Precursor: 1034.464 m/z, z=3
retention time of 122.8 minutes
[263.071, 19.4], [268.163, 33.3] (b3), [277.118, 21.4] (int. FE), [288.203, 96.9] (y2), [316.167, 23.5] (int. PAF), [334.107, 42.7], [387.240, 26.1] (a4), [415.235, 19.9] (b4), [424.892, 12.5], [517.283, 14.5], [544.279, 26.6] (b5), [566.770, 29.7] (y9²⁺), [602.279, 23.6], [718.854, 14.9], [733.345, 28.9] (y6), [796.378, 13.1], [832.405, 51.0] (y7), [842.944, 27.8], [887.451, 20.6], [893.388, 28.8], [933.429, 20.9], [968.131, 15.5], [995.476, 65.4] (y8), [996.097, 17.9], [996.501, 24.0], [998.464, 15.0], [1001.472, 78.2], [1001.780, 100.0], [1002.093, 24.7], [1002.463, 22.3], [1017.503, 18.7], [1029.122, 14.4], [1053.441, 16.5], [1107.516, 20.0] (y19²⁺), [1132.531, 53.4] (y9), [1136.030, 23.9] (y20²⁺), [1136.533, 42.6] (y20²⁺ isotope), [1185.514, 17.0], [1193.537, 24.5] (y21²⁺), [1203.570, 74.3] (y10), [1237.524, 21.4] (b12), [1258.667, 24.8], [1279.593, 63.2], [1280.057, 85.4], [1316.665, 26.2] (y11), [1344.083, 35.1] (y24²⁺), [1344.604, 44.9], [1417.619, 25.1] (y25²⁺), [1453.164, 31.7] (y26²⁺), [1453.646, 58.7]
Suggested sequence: VPAFEGDDGFCVFESNAIAHYVSNEDLR
Certainty: 0.99
Modifications: none | Molecular formula: C137H197N35O46S | Monoisotopic mass: 3100.3873 Da | Intensity explained: 48% | Backbone bonds with an ion: 15 of 27 | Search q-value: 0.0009 | Residues whose order the peaks leave open: V1-P2, G6-D7, F10-V12, F13-A17, S23-D26, L27-R28

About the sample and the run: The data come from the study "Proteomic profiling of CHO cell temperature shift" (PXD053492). Derived from Cricetulus griseus. The sample: strain: CHO-K1 (monoclonal antibody producing); material: cells; medium: SFM-II; treatment: 37 °C (no shift). The protease here was trypsin. Acquisition details: instrument Orbitrap Eclipse, fragmentation HCD.